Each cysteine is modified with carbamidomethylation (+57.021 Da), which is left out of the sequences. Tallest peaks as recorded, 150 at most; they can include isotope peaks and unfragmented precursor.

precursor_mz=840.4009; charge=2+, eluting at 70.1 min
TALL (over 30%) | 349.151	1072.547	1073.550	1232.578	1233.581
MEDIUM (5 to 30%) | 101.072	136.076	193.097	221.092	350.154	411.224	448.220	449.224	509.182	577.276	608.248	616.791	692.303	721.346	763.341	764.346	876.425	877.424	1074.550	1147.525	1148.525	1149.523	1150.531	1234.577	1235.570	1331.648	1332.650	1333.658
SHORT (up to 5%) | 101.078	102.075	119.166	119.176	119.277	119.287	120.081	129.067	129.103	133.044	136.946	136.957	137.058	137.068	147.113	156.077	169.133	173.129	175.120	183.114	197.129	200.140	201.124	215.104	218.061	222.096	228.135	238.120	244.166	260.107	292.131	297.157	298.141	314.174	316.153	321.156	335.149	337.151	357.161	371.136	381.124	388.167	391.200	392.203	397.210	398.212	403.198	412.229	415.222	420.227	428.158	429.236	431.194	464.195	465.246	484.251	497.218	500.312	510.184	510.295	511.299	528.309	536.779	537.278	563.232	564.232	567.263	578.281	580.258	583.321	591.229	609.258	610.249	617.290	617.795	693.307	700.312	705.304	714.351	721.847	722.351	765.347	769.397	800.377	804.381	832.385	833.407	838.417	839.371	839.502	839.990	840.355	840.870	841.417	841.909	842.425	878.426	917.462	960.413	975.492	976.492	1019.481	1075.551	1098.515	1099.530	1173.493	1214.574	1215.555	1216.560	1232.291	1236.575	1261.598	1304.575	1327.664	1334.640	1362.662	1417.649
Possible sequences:
1. GYQVCPVLADIECR: 0.99
Theoretical neutral mass: 1678.7807 Da; Backbone bonds with an ion: 12 of 13; From protein: Mucin-5B (MUC5B, Q9HC84); Residues: 1368-1381; Taxon: Homo sapiens
Annotated peaks:
mz,ion
1072.547,y9
349.151,b3
1232.578,y10
1073.550,y9 isotope
1233.581,y10 isotope
101.072,immonium Q
448.220,b4
1074.550,y9 2nd isotope
1331.648,y11
763.341,y6
1234.577,y10 2nd isotope
221.092,b2
1332.650,y11 isotope
876.425,y7
193.097,a2
608.248,b5
692.303,y5
350.154,b3 isotope
616.791,y10^2
577.276,y4
1333.658,y11 2nd isotope
721.346,y12-18^2
764.346,y6 isotope
877.424,y7 isotope
136.076,immonium Y
449.224,b4 isotope
1235.570,y10 3rd isotope
617.290,y10^2 isotope
335.149,y2
420.227,a4
200.140,internal QV-28
580.258,a5
1075.551,y9 3rd isotope
228.135,internal QV
260.107,internal VC
464.195,y3
721.847,y12-18^2 isotope
388.167,internal QVC
975.492,y8
722.351,y12-18^2 2nd isotope
591.229,b5-17
976.492,y8 isotope
357.161,internal VCP
693.307,y5 isotope
536.779,y9^2
133.044,immonium C(cam)
765.347,y6 2nd isotope
878.426,y7 2nd isotope
197.129,internal PV
1215.555,y10-17
578.281,y4 isotope
292.131,internal YQ
175.120,y1
537.278,y9^2 isotope
169.133,internal PV-28
321.156,a3
917.462,b8
804.381,b7
1214.574,y10-18
617.795,y10^2 2nd isotope
391.200,internal YQV
102.075,immonium Q isotope
222.096,b2 isotope
1216.560,y10-17 isotope
705.304,b6
431.194,b4-17

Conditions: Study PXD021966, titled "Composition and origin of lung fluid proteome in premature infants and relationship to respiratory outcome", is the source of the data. Species: Homo sapiens. Sample conditions: material: tracheal aspirate; clinical group: intubated premature infant with lung injury. The digesting enzyme was trypsin. Setup: Q Exactive, HCD.